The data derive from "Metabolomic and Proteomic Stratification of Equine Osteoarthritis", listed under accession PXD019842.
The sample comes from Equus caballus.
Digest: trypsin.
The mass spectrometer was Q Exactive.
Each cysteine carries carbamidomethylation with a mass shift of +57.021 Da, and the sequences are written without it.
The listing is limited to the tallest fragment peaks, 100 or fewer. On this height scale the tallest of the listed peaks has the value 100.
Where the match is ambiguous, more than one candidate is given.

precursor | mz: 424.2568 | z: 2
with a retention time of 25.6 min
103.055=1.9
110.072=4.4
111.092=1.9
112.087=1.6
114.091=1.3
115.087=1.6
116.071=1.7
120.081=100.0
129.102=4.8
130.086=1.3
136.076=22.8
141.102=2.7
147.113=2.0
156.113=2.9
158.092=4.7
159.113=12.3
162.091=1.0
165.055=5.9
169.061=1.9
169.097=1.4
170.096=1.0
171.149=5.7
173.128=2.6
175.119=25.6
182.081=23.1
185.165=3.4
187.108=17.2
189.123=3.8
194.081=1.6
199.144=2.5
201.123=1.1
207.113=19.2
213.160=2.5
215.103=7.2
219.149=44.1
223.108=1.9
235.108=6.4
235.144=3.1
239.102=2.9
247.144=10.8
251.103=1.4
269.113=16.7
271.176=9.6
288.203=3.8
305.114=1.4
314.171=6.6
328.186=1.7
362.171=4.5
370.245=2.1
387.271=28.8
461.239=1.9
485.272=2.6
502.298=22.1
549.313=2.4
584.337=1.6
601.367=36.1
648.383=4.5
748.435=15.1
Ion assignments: {"112.09": "R-NH3 immonium", "120.08": "F immonium", "158.09": "y(1)-NH3", "175.12": "y(1)", "185.17": "internal VI-CO", "187.11": "internal VD-CO", "213.16": "internal VI", "215.10": "internal VD", "219.15": "a(2)", "247.14": "b(2)", "271.18": "y(2)-NH3", "288.20": "y(2)", "314.17": "internal VDV", "328.19": "internal DVI", "362.17": "internal FVD", "370.25": "y(3)-NH3", "387.27": "y(3)", "461.24": "b(4)", "485.27": "y(4)-NH3", "502.30": "y(4)", "584.34": "y(5)-NH3", "601.37": "y(5)", "748.44": "y(6)"}
Best match: VFVDVIR
Reliability: 99%
Also possible: none
Elemental formula: C40H66N10O10
Precursor mass error: +3.2 ppm
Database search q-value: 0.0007
Measured neutral mass: 846.499 Da